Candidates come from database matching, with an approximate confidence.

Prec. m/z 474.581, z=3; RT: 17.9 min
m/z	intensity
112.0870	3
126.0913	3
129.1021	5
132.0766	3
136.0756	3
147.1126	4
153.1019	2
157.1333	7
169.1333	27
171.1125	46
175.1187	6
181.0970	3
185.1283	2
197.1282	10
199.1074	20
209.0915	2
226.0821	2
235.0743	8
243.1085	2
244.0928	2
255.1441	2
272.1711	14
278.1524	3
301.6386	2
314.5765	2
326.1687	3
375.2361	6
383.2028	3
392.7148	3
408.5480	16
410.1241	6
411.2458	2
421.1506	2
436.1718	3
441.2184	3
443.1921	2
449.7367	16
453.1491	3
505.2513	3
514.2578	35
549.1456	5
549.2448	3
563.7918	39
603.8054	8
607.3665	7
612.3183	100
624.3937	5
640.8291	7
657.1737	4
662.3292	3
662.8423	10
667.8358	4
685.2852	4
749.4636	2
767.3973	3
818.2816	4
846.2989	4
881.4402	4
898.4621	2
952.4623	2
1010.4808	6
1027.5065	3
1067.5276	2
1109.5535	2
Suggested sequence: PTPVENC(+57.02)PVRPR (secure, 99%)
Share of listed intensity explained: 78%
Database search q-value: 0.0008
Peptide ends: one end was not made by the enzyme
Peak labels: 612.3183 y10²⁺, 171.1125 a2, 563.7918 y9²⁺, 514.2578 y8²⁺, 169.1333 int(PV-CO), 199.1074 b2, 408.5480 y10³⁺, 449.7367 y7²⁺, 272.1711 y2, 662.8423 y11²⁺, 197.1282 int(PV), 603.8054 y10-NH3²⁺, 607.3665 y5-NH3, 1010.4808 y8-NH3, 175.1187 y1, 624.3937 y5, 881.4402 y7-NH3, 181.0970 b2-H2O, 278.1524 b3-H2O, 1027.5065 y8, 505.2513 y8-H2O²⁺, 441.2184 y7-NH3²⁺, 112.0870 R-NH3 immonium, 767.3973 y6-NH3, 326.1687 int(PVE), 392.7148 y6²⁺, 226.0821 int(EN-H2O), 411.2458 y3-NH3, 244.0928 int(EN), 898.4621 y7, 255.1441 y2-NH3, 1109.5535 y9-NH3

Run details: The sample was prepared from Xenopus laevis. Recorded for this sample: material: calvaria bone (frontoparietal); time: stage NF60 (metamorphic tadpole). Protease: trypsin. The instrument in this experiment was Q Exactive HF-X; ions were fragmented by HCD.